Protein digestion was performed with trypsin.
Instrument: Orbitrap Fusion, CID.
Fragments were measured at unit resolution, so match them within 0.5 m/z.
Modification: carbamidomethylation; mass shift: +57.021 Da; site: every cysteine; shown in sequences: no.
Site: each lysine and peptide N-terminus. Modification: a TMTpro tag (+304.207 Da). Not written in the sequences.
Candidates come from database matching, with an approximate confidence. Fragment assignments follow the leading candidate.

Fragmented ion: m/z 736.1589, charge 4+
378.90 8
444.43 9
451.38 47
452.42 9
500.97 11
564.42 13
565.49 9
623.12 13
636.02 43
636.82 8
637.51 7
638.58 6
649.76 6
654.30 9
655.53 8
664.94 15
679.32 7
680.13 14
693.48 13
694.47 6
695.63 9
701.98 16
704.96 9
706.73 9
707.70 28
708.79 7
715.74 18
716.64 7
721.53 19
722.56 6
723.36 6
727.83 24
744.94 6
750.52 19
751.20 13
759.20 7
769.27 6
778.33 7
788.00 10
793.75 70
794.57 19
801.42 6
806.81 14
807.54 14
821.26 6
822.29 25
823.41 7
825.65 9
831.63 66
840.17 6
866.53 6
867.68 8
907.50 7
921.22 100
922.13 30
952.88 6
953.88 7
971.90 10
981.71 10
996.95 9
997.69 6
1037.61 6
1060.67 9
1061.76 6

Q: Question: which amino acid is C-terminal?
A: K, that is, lysine.

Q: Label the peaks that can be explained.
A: {"y1": 451.38, "y2": 564.42, "y3": 693.48, "y6": 1037.61, "y11 2+": 971.90, "b4 2+": 378.90, "b5 2+": 444.43, "b6 2+": 500.97, "b8 2+": 623.12, "b9 2+": 679.32, "b11 3+": 636.02, "b12 2+": 996.95, "b12 3+": 664.94, "b13 2+": 1060.67, "b13 3+": 707.70, "y1 isotope": 452.42, "y3 isotope": 694.47}

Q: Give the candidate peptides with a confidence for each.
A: HSNLMLEDLDKSQEEIK
Confidence in the match: 99%